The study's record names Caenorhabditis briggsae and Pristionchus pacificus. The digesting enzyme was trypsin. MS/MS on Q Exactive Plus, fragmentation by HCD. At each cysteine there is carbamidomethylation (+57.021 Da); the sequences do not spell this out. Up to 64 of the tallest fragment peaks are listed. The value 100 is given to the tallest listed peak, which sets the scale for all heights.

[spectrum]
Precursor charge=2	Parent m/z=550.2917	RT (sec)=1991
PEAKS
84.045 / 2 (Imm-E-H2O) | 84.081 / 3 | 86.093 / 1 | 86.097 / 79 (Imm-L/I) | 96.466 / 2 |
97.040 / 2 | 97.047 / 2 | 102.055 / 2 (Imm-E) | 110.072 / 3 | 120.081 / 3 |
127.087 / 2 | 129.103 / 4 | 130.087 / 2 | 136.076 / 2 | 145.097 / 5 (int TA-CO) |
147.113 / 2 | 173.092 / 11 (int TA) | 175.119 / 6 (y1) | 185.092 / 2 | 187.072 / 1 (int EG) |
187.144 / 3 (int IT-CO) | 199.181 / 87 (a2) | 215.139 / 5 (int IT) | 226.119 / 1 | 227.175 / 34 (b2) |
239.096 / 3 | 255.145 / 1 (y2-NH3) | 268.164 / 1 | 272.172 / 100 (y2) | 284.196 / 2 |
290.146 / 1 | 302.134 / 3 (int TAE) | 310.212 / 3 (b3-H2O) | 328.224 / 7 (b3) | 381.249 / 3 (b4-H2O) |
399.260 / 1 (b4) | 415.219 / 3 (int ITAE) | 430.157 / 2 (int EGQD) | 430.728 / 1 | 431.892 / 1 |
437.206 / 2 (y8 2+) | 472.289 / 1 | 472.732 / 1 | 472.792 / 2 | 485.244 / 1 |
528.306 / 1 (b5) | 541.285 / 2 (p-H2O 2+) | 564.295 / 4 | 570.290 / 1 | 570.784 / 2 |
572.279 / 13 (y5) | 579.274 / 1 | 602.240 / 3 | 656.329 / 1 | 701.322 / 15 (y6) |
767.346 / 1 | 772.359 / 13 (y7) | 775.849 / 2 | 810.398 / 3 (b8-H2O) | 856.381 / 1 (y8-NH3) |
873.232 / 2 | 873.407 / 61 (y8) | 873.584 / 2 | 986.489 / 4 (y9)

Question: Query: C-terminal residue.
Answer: That is arginine (R).

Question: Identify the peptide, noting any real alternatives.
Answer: IITAEGQDPR (confidence 99%)

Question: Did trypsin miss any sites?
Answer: None were missed.

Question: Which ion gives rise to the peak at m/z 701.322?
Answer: Peak at m/z 701.322, assigned y6: the last 6 residues (EGQDPR), charge 1+.

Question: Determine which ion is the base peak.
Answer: At m/z 272.172: y2, corresponding to the last 2 residues (PR), charge 1+.

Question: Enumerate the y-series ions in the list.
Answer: y1, y2, y5, y6, y7, y8 and y9.